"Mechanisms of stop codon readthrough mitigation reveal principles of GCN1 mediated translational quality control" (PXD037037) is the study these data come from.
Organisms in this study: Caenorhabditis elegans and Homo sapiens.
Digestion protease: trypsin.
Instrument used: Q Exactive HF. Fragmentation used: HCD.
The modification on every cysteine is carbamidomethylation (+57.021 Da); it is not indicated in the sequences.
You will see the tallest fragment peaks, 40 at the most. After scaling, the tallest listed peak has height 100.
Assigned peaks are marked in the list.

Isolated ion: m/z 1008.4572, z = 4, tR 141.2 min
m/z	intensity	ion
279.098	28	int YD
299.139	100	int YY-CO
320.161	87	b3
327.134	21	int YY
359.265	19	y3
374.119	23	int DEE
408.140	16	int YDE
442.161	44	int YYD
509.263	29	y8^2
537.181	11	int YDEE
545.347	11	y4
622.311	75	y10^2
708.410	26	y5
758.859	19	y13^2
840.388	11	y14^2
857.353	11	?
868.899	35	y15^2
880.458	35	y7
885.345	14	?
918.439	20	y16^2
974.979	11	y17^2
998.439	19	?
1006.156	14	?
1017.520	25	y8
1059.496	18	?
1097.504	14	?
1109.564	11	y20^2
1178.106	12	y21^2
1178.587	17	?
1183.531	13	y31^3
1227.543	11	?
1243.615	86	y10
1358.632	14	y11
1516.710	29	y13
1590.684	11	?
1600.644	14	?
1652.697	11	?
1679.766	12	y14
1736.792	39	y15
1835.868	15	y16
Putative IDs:
- GVYYDEECSSEELDHGVLLVGYGTDPEHGDYWIVK (high)
PTMs: only the fixed ones
Molecular formula: C180H256N42O62S
Error: +2.6 ppm
Cleavages seen: 16 of 34
Protein match: Cathepsin L-like (cpl-1, O45734)
Stretches of unproven order: G1-Y3, D5-D14, G16-L18, G23-T24, P26-E27, G29-D30, I33-K35